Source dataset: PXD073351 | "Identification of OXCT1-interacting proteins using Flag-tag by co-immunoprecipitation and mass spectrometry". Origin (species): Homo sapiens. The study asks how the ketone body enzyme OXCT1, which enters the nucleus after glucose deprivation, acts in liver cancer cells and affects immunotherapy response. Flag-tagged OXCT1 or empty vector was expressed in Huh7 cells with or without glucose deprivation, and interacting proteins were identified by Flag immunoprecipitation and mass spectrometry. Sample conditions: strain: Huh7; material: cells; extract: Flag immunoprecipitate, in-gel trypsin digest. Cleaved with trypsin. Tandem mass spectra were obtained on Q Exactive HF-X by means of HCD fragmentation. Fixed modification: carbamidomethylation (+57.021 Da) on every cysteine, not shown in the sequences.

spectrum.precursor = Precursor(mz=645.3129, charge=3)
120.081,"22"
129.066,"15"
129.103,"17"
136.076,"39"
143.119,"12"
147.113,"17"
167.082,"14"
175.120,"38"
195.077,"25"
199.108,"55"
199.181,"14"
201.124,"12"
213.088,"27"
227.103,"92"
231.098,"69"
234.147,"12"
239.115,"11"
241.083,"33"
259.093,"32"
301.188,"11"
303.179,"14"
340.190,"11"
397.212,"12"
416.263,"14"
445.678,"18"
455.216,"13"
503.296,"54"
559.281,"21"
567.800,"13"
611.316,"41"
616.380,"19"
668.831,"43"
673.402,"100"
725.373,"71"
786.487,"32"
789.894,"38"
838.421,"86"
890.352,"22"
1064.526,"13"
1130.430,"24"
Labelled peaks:
- 175.12: y1 +R
- 303.18: y2 +Q
- 416.26: y3 +L
- 503.30: y4 +S
- 616.38: y5 +L
- 673.40: y6 +G
- 786.49: y7 +I
- 567.80: y11^2
- 611.32: y12^2 +S
- 668.83: y13^2 +D
- 725.37: y14^2 +I
- 789.89: y15^2 +E
- 838.42: y16^2 +P
- 259.09: b2 +EE
- 559.28: y11-NH3^2
- 241.08: b2-H2O
- 1130.43: b11-H2O
- 231.10: a2
- 199.11: int. EP-CO
- 201.12: int. LS
- 227.10: int. EP
- 340.19: int. PEI
- 455.22: int. PEID
Possible sequences:
1) EEPEIDSPGGDIGLSLQR plus a sodium ion in place of a proton (+21.982 Da), site not determined (90%)
Protein match: Interferon regulatory factor 1 (IRF1, P10914) | Observed mass: 1932.917 Da